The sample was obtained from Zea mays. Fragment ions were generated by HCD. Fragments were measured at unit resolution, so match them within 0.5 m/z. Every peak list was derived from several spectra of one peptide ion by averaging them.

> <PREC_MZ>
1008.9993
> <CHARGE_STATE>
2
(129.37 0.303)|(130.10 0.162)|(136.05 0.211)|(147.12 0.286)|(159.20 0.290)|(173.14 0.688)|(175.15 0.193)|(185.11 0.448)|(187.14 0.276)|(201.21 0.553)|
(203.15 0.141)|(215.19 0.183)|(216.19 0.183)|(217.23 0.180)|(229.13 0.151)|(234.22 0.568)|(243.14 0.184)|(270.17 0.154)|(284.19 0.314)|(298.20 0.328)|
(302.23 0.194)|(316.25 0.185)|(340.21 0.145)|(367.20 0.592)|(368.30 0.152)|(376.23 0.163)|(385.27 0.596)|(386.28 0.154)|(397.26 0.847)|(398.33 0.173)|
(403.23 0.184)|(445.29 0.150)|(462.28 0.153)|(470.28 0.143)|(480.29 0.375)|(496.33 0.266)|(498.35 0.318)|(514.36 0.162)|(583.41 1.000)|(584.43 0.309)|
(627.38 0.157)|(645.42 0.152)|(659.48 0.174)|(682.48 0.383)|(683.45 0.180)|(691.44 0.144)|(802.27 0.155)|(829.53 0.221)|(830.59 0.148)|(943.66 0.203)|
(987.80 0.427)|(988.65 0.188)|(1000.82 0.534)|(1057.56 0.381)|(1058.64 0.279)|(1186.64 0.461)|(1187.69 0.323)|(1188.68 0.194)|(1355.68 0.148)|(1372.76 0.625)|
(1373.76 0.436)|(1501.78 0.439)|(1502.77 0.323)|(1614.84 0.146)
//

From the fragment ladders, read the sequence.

Neutral precursor mass: 2015.984 Da, from m/z 1008.9993 at charge 2+.

Start at 19.018 (water plus a proton) and follow the y series from the C-terminus:
y1 147.12: +128.10 = K/Q
y2 234.22: +87.10 = S
y3 397.26: +163.04 = Y
y4 496.33: +99.07 = V
y5 583.41: +87.08 = S
y6 682.48: +99.07 = V
y7 829.53: +147.05 = F
y8 943.66: +114.13 = N
y9 1057.56: +113.90 = N
y10 1186.64: +129.08 = E
y11 1372.76: +186.12 = W
y12 1501.78: +129.02 = E
y13 1614.84: +113.06 = L/I
Mass difference, last y ion to MH+: 402.15 = an unresolved gap

b series, read from the N-terminus, starting from a proton (1.007):
b2 201.21: +200.20 = a mass that would fit A + E, or C + P, or L/I + S, or T + V
b3 302.23: +101.02 = T
b4 403.23: +101.00 = T
b6 645.42: +242.19 = a mass that would fit E + L/I, or K/Q + N

Putting the steps together: [gap 200.20]TTLEWENNFVSVYS(K/Q). This is not a full sequence. L = Leu or Ile.

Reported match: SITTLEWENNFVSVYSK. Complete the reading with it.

The gap of 200.20 is SI, calculated 200.116.
Calculated mass 2015.984 Da; observed 2015.984 Da.

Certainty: high, 99%
Fragment ions: [(130.10, "y1-NH3"), (136.05, "imm. Y"), (147.12, "y1"), (159.20, "imm. W"), (173.14, "a2"), (201.21, "b2"), (234.22, "y2"), (284.19, "b3-H2O"), (302.23, "b3"), (385.27, "b4-H2O"), (386.28, "b4-H2O+i"), (397.26, "y3"), (398.33, "y3+i"), (403.23, "b4"), (496.33, "y4"), (498.35, "b5-H2O"), (583.41, "y5"), (584.43, "y5+i"), (627.38, "b6-H2O"), (645.42, "b6"), (682.48, "y6"), (683.45, "y6+i"), (829.53, "y7"), (830.59, "y7+i"), (943.66, "y8"), (1057.56, "y9"), (1058.64, "y9+i"), (1186.64, "y10"), (1187.69, "y10+i"), (1355.68, "y11-NH3"), (1372.76, "y11"), (1373.76, "y11+i"), (1501.78, "y12"), (1502.77, "y12+i"), (1614.84, "y13")]